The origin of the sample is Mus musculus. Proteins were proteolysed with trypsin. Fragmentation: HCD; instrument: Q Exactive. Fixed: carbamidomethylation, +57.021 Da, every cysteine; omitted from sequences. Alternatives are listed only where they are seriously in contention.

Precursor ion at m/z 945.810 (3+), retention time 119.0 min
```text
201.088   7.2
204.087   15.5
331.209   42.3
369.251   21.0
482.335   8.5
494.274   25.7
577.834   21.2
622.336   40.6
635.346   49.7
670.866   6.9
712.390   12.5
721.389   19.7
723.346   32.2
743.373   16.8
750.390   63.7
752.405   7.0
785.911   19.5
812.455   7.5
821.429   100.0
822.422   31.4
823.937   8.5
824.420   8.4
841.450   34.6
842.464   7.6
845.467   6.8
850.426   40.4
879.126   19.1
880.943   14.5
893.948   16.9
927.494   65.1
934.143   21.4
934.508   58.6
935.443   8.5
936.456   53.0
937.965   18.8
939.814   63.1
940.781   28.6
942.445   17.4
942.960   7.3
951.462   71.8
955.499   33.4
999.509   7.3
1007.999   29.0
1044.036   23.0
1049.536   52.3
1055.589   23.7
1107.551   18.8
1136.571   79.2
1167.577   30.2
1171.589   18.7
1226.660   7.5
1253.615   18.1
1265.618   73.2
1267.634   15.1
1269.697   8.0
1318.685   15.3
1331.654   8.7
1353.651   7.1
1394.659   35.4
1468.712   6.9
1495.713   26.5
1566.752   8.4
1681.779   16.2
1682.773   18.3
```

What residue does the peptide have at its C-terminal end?
Arginine, written R.

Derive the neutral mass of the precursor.
With 1.00728 as the proton mass, (m/z − 1.00728) × 3 = 2834.408 Da.

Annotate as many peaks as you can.
y3 331.209
y4 494.274
y5 622.336
y6 750.390
y7 821.429
y8 934.508
y9 1049.536
y10 1136.571
y11 1265.618
y12 1394.659
y13 1495.713
y14 1566.752
y15 1681.779
b2 201.088
b7 743.373
b9 927.494
b10 1055.589
b11(2+) 577.834
b12 1269.697
b12(2+) 635.346
b13(2+) 670.866
b14(2+) 721.389
b15(2+) 785.911
b16(2+) 850.426
b17(2+) 893.948
b18(2+) 951.462
b19(2+) 1007.999
b21(2+) 1107.551
b22(2+) 1171.589
b14-18(2+) 712.390
b18-18(2+) 942.445
b18-17(2+) 942.960
prec-18(3+) 939.814
y15+i 1682.773

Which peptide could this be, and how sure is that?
{"AEGSEIRLAKVDATEESDLAQQYGVR": 0.99}